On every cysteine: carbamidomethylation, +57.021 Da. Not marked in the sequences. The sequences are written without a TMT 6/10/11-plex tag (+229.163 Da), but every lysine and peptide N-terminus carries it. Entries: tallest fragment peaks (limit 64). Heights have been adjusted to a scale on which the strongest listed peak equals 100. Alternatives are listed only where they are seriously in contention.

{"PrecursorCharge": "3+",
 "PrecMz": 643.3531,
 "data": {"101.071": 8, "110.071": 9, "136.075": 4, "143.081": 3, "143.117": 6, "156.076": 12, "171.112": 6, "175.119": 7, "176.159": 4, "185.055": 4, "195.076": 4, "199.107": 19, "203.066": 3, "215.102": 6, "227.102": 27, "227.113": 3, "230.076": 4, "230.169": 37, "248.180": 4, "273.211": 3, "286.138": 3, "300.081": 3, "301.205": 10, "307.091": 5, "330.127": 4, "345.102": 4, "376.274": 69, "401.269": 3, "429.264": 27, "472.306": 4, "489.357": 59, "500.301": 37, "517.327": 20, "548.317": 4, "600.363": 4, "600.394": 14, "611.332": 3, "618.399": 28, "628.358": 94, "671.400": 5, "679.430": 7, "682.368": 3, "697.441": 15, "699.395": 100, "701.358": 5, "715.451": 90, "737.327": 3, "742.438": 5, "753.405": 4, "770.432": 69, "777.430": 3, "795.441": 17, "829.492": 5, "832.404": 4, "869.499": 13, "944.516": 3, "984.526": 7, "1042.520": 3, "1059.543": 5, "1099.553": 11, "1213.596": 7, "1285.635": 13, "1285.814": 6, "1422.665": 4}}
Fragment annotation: 376.27 = y1 +K, 489.36 = y2 +I, 618.40 = y3 +E, 715.45 = y4 +P, 829.49 = y5 +N, 944.52 = y6 +D, 1059.54 = y7 +D, 301.21 = b1 +A, 429.26 = b2 +Q, 500.30 = b3 +A, 628.36 = b4 +Q, 699.40 = b5 +A, 770.43 = b6 +A, 869.50 = b7 +V, 984.53 = b8 +D, 1099.55 = b9 +D, 1213.60 = b10 +N, 600.39 = y3-H2O, 697.44 = y4-H2O, 1042.52 = y7-NH3, 611.33 = b4-NH3, 682.37 = b5-NH3, 753.41 = b6-NH3, 1422.67 = b12-NH3, 273.21 = a1, 401.27 = a2, 472.31 = a3, 600.36 = a4, 671.40 = a5, 742.44 = a6, 143.08 = int. AA, 143.12 = int. AV-CO, 171.11 = int. AV, 199.11 = int. PE-CO, 215.10 = int. VD, 227.10 = int. PE, 230.08 = int. DN, 286.14 = int. AVD, 330.13 = int. VDD, 345.10 = int. DDN, 101.07 = imm(Q), 230.17 = intact tag
Rank 1: AQAQAAVDDNPEIK 99%
PTMs: only the fixed ones; Molecular formula: C77[13C]8H140N20[15N]2O28; Explained intensity: 85%; Cleavage: one end was not made by the enzyme; Order not fixed by the main ion series: none

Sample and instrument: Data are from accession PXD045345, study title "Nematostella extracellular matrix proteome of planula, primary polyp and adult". The sample material stems from Nematostella vectensis. For digestion, trypsin was used. Acquisition instrument: Q Exactive.